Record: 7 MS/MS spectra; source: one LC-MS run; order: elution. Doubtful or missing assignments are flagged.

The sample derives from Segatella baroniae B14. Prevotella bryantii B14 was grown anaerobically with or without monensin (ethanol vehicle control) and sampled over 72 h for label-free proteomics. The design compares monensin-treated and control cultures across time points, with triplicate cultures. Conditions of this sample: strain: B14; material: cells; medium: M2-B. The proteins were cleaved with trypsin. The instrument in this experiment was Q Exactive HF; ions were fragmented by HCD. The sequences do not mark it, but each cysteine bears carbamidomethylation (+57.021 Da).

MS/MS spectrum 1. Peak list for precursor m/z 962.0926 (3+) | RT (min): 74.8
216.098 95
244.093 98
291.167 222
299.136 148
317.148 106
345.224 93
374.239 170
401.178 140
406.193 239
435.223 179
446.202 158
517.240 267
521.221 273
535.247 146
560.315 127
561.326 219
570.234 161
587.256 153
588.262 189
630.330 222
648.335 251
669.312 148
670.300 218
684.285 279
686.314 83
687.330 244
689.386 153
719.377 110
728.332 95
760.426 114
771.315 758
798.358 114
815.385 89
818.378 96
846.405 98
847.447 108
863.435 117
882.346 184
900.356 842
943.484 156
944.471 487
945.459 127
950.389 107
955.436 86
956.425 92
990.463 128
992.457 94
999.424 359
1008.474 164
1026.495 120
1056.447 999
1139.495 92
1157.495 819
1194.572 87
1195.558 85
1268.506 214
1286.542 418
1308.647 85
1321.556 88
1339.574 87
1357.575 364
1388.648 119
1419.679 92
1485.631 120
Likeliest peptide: SGATFALNTYWADGAAETGVESYDDSGK picked at isotope +1 - confident, 99%
Annotated peaks:
216.098 95 b3+
244.093 98 int. ADG
291.167 222 y3+
299.136 148 b4-H2O+
317.148 106 b4+
345.224 93 none
374.239 170 none
401.178 140 none
406.193 239 y4+
435.223 179 none
446.202 158 b5-H2O+
517.240 267 b6-H2O+
521.221 273 y5+
535.247 146 b6+
560.315 127 none
561.326 219 none
570.234 161 none
587.256 153 none
588.262 189 none
630.330 222 b7-H2O+
648.335 251 b7+
669.312 148 none
670.300 218 none
684.285 279 y6+
686.314 83 none
687.330 244 none
689.386 153 none
719.377 110 none
728.332 95 none
760.426 114 none
771.315 758 y7+
798.358 114 none
815.385 89 none
818.378 96 none
846.405 98 b9-NH3+
847.447 108 none
863.435 117 b9+
882.346 184 y8-H2O+
900.356 842 y8+
943.484 156 none
944.471 487 none
945.459 127 none
950.389 107 none
955.436 86 none
956.425 92 none
990.463 128 none
992.457 94 none
999.424 359 y9+
1008.474 164 b10-H2O+
1026.495 120 b10+
1056.447 999 y10+
1139.495 92 y11-H2O+
1157.495 819 y11+
1194.572 87 none
1195.558 85 none
1268.506 214 none
1286.542 418 y12+
1308.647 85 none
1321.556 88 none
1339.574 87 y13-H2O+
1357.575 364 y13+
1388.648 119 none
1419.679 92 none
1485.631 120 y15+

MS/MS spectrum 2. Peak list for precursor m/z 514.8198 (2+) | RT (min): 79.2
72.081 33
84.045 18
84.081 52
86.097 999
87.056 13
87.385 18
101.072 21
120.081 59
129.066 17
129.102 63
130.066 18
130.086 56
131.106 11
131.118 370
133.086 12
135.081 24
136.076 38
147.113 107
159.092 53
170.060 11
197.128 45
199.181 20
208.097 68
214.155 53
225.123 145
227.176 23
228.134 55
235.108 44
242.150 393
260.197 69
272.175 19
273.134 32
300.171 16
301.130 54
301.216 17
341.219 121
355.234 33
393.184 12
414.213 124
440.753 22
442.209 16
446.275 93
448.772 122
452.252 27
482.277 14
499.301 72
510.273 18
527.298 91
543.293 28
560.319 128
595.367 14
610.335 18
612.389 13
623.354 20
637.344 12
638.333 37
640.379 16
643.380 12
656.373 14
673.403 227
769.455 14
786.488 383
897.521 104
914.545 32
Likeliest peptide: LQILNWLK picked at isotope +1 - confident, 99%
Annotated peaks:
72.081 33 none
84.045 18 imm(Q-NH3)
84.081 52 imm(K-NH3)
86.097 999 imm(L/I)
87.056 13 imm(N)
87.385 18 none
101.072 21 imm(Q)
120.081 59 none
129.066 17 none
129.102 63 y1-H2O+
130.066 18 none
130.086 56 y1-NH3+
131.106 11 none
131.118 370 none
133.086 12 none
135.081 24 none
136.076 38 none
147.113 107 y1+
159.092 53 imm(W)
170.060 11 none
197.128 45 none
199.181 20 int. IL-CO
208.097 68 none
214.155 53 a2+
225.123 145 b2-NH3+
227.176 23 int. IL
228.134 55 int. LN
235.108 44 none
242.150 393 b2+
260.197 69 y2+
272.175 19 int. WL-CO
273.134 32 int. NW-CO
300.171 16 int. WL
301.130 54 int. NW
301.216 17 none
341.219 121 int. ILN
355.234 33 b3+
393.184 12 none
414.213 124 int. LNW
440.753 22 none
442.209 16 none
446.275 93 y3+
448.772 122 none
452.252 27 none
482.277 14 none
499.301 72 none
510.273 18 none
527.298 91 int. ILNW
543.293 28 y4-NH3+
560.319 128 y4+
595.367 14 none
610.335 18 none
612.389 13 none
623.354 20 none
637.344 12 none
638.333 37 none
640.379 16 none
643.380 12 none
656.373 14 y5-NH3+
673.403 227 y5+
769.455 14 y6-NH3+
786.488 383 y6+
897.521 104 y7-NH3+
914.545 32 y7+

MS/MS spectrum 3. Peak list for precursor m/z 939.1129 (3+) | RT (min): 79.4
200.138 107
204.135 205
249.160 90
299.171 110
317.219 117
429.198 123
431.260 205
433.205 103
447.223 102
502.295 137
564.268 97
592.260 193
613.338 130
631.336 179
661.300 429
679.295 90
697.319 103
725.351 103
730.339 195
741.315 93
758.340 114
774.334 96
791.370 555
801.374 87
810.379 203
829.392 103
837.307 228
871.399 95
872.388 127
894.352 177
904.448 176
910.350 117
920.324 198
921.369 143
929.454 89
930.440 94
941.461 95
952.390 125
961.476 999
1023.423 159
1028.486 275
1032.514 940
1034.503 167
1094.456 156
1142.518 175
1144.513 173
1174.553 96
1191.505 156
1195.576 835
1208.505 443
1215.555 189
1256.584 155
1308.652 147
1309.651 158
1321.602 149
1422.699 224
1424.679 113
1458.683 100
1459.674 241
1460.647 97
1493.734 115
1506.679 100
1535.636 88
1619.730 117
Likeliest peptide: IAEDYSGTDAANLANLYAGLCEANLGK picked at isotope +1 - confident, 99%
Annotated peaks:
200.138 107 none
204.135 205 y2+
249.160 90 none
299.171 110 int. ANL
317.219 117 y3+
429.198 123 b4+
431.260 205 y4+
433.205 103 none
447.223 102 none
502.295 137 y5+
564.268 97 a5+
592.260 193 b5+
613.338 130 y6-H2O+
631.336 179 y6+
661.300 429 none
679.295 90 b6+
697.319 103 none
725.351 103 none
730.339 195 none
741.315 93 none
758.340 114 none
774.334 96 y7-NH3+
791.370 555 y7+
801.374 87 none
810.379 203 none
829.392 103 none
837.307 228 none
871.399 95 none
872.388 127 none
894.352 177 none
904.448 176 y8+
910.350 117 none
920.324 198 none
921.369 143 none
929.454 89 none
930.440 94 none
941.461 95 none
952.390 125 b9+
961.476 999 y9+
1023.423 159 b10+
1028.486 275 none
1032.514 940 y10+
1034.503 167 none
1094.456 156 b11+
1142.518 175 none
1144.513 173 none
1174.553 96 none
1191.505 156 none
1195.576 835 y11+
1208.505 443 b12+
1215.555 189 none
1256.584 155 none
1308.652 147 y12+
1309.651 158 y12+ 13C
1321.602 149 b13+
1422.699 224 y13+
1424.679 113 none
1458.683 100 none
1459.674 241 none
1460.647 97 none
1493.734 115 y14+
1506.679 100 b15+
1535.636 88 none
1619.730 117 b16+

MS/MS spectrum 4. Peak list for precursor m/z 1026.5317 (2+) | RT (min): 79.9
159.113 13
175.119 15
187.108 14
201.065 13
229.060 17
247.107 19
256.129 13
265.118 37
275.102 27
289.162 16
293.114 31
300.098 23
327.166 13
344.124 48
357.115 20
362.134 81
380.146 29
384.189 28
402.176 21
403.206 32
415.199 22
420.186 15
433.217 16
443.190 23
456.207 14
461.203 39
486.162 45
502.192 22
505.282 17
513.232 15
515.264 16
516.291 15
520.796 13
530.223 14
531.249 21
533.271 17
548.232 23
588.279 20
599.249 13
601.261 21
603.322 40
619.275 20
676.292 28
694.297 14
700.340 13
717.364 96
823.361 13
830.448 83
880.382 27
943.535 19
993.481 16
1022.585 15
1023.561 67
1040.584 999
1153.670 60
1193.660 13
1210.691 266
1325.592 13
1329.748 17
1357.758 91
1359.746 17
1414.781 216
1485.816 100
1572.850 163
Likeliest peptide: EYSVSAGFGIPIINSINNR picked at isotope +1 - confident, 99%
Annotated peaks:
159.113 13 int. SV-CO
175.119 15 y1+
187.108 14 int. SV
201.065 13 none
229.060 17 none
247.107 19 none
256.129 13 none
265.118 37 a2+
275.102 27 b2-H2O+
289.162 16 y2+
293.114 31 b2+
300.098 23 none
327.166 13 none
344.124 48 none
357.115 20 none
362.134 81 b3-H2O+
380.146 29 b3+
384.189 28 none
402.176 21 none
403.206 32 y3+
415.199 22 none
420.186 15 none
433.217 16 none
443.190 23 none
456.207 14 none
461.203 39 b4-H2O+
486.162 45 none
502.192 22 none
505.282 17 none
513.232 15 none
515.264 16 none
516.291 15 y4+
520.796 13 y9++
530.223 14 none
531.249 21 none
533.271 17 none
548.232 23 b5-H2O+
588.279 20 none
599.249 13 none
601.261 21 none
603.322 40 y5+
619.275 20 b6-H2O+
676.292 28 b7-H2O+
694.297 14 none
700.340 13 y6-NH3+
717.364 96 y6+
823.361 13 b8-H2O+
830.448 83 y7+
880.382 27 b9-H2O+
943.535 19 y8+
993.481 16 none
1022.585 15 none
1023.561 67 y9-NH3+
1040.584 999 y9+
1153.670 60 y10+
1193.660 13 y11-NH3+
1210.691 266 y11+
1325.592 13 none
1329.748 17 none
1357.758 91 y12+
1359.746 17 none
1414.781 216 y13+
1485.816 100 y14+
1572.850 163 y15+

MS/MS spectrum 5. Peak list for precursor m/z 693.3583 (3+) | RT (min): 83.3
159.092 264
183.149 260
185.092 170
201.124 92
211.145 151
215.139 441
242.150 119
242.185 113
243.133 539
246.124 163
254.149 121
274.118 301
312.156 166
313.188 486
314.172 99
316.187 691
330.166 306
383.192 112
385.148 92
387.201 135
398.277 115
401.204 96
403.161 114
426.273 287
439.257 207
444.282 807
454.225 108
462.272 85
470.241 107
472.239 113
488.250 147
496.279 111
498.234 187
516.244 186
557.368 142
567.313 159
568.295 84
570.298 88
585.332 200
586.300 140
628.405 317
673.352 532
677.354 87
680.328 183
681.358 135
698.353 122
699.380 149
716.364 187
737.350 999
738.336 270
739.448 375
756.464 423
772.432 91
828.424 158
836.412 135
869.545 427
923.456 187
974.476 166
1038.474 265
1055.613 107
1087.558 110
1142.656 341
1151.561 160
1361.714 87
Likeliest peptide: ASIEALMPIIDSVGGM[Oxidation]DTIK picked at isotope +1 - confident, 99%
Annotated peaks:
159.092 264 none
183.149 260 none
185.092 170 none
201.124 92 none
211.145 151 none
215.139 441 none
242.150 119 none
242.185 113 y2-H2O+
243.133 539 none
246.124 163 none
254.149 121 b3-H2O+
274.118 301 none
312.156 166 y5++
313.188 486 none
314.172 99 int. IEA
316.187 691 none
330.166 306 int. SIE
383.192 112 b4-H2O+
385.148 92 none
387.201 135 none
398.277 115 none
401.204 96 b4+
403.161 114 none
426.273 287 none
439.257 207 int. PIID
444.282 807 none
454.225 108 b5-H2O+
462.272 85 none
470.241 107 none
472.239 113 b5+
488.250 147 none
496.279 111 none
498.234 187 none
516.244 186 none
557.368 142 none
567.313 159 b6-H2O+
568.295 84 none
570.298 88 none
585.332 200 b6+
586.300 140 none
628.405 317 none
673.352 532 y7-CH4SO+
677.354 87 none
680.328 183 y6+
681.358 135 y13++
698.353 122 b7-H2O+
699.380 149 none
716.364 187 b7+
737.350 999 y7+
738.336 270 none
739.448 375 none
756.464 423 none
772.432 91 none
828.424 158 none
836.412 135 y8+
869.545 427 none
923.456 187 y9+
974.476 166 y10-CH4SO+
1038.474 265 y10+
1055.613 107 none
1087.558 110 y11-CH4SO+
1142.656 341 none
1151.561 160 y11+
1361.714 87 y13+

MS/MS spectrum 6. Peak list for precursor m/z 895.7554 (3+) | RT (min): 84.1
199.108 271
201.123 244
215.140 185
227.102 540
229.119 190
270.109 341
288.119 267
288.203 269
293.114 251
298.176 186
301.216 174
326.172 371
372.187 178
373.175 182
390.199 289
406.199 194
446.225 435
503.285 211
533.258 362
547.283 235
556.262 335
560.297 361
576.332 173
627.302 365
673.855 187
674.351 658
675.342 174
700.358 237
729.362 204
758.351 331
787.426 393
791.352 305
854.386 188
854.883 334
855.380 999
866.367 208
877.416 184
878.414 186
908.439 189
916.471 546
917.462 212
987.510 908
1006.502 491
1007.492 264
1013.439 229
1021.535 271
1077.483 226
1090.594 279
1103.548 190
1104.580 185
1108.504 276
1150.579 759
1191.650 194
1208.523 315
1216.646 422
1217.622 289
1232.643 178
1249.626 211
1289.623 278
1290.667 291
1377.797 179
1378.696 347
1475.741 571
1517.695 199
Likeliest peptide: ASEYPSLEEAMPEVYAELNGIQDK picked at isotope +2 - confident, 99%
Annotated peaks:
199.108 271 none
201.123 244 none
215.140 185 none
227.102 540 none
229.119 190 none
270.109 341 b3-H2O+
288.119 267 b3+
288.203 269 none
293.114 251 none
298.176 186 int. PSL
301.216 174 none
326.172 371 int. PEV
372.187 178 y3-H2O+
373.175 182 y3-NH3+
390.199 289 y3+
406.199 194 none
446.225 435 none
503.285 211 y4+
533.258 362 none
547.283 235 none
556.262 335 int. PSLEE
560.297 361 y5+
576.332 173 none
627.302 365 int. PSLEEA
673.855 187 none
674.351 658 y6+
675.342 174 none
700.358 237 none
729.362 204 y13-H2O++
758.351 331 none
787.426 393 y7+
791.352 305 none
854.386 188 none
854.883 334 none
855.380 999 none
866.367 208 none
877.416 184 none
878.414 186 none
908.439 189 none
916.471 546 y8+
917.462 212 none
987.510 908 y9+
1006.502 491 none
1007.492 264 none
1013.439 229 none
1021.535 271 none
1077.483 226 b10+
1090.594 279 none
1103.548 190 none
1104.580 185 none
1108.504 276 y20-NH3++
1150.579 759 y10+
1191.650 194 none
1208.523 315 b11+
1216.646 422 none
1217.622 289 none
1232.643 178 none
1249.626 211 y11+
1289.623 278 none
1290.667 291 none
1377.797 179 none
1378.696 347 y12+
1475.741 571 y13+
1517.695 199 none

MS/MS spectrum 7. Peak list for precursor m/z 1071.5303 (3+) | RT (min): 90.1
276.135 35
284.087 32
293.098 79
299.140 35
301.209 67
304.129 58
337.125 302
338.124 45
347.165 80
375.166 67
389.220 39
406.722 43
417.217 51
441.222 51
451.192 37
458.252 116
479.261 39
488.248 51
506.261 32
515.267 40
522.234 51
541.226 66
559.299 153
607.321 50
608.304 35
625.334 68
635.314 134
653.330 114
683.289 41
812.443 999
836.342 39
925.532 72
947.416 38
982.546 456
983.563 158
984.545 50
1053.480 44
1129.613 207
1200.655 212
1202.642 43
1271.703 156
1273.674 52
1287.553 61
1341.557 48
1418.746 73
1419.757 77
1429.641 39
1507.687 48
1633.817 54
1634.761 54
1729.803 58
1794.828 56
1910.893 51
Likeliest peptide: GYTIAFPQEGENNGVGSAFAAFGLPGVTPWR picked at isotope +2 - leaning, 80%; or GYTIAFPQEGENN[Deamidated]GVGSAFAAFGLPGVTPWR picked at isotope +1 - doubtful, 10%
Annotated peaks, taking the likeliest candidate:
276.135 35 int. AFG
284.087 32 none
293.098 79 none
299.140 35 none
301.209 67 none
304.129 58 b3-H2O+
337.125 302 none
338.124 45 none
347.165 80 none
375.166 67 none
389.220 39 int. AFGL
406.722 43 y7++
417.217 51 b4-H2O+
441.222 51 y3-NH3+
451.192 37 none
458.252 116 y3+
479.261 39 none
488.248 51 b5-H2O+
506.261 32 b5+
515.267 40 none
522.234 51 none
541.226 66 int. PQEGE
559.299 153 y4+
607.321 50 none
608.304 35 none
625.334 68 a6+
635.314 134 b6-H2O+
653.330 114 b6+
683.289 41 none
812.443 999 y7+
836.342 39 none
925.532 72 y8+
947.416 38 none
982.546 456 y9+
983.563 158 none
984.545 50 none
1053.480 44 none
1129.613 207 y10+
1200.655 212 y11+
1202.642 43 none
1271.703 156 y12+
1273.674 52 none
1287.553 61 none
1341.557 48 none
1418.746 73 y13+
1419.757 77 y13+ 13C
1429.641 39 none
1507.687 48 none
1633.817 54 none
1634.761 54 b16+
1729.803 58 none
1794.828 56 none
1910.893 51 none